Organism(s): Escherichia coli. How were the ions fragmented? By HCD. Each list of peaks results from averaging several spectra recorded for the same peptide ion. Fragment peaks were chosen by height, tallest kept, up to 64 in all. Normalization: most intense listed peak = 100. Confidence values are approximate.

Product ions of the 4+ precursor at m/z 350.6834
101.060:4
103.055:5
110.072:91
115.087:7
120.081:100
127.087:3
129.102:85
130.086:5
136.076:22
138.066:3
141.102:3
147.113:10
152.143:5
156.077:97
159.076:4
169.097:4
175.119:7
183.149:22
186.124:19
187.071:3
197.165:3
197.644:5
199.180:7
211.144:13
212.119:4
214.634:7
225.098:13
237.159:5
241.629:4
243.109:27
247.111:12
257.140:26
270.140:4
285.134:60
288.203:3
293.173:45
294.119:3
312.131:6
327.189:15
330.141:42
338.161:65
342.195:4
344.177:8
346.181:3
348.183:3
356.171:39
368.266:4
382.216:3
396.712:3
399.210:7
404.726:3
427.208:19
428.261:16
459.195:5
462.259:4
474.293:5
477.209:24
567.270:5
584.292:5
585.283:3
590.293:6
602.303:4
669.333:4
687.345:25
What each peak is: 156.077 is y1 +H; 243.109 is y2 +S; 330.141 is y3 +S; 477.209 is y4 +F; 590.293 is y5 +L; 687.345 is y6 +P; 344.177 is y6^2; 285.134 is b2 +HF; 356.171 is b3 +A; 427.208 is b4 +A; 585.283 is b6 +TG; 462.259 is b9^2 +KPL; 138.066 is y1-H2O; 225.098 is y2-H2O; 312.131 is y3-H2O; 459.195 is y4-H2O; 669.333 is y6-H2O; 338.161 is b3-H2O; 567.270 is b6-H2O; 348.183 is b7-H2O^2; 396.712 is b8-H2O^2; 257.140 is a2; 399.210 is a4; 346.181 is parent-H2O^4; 159.076 is internal-TG; 183.149 is internal-PL-CO; 186.124 is internal-GK; 211.144 is internal-PL; 110.072 is H immonium; 120.081 is F immonium
Candidates, best first:
1. HFAATGKPLFSSH (confident)
Modifications: none
Molecular formula: C65H94N18O17
Organism: Escherichia coli
Stretches of unproven order: H1-F2, T5-G6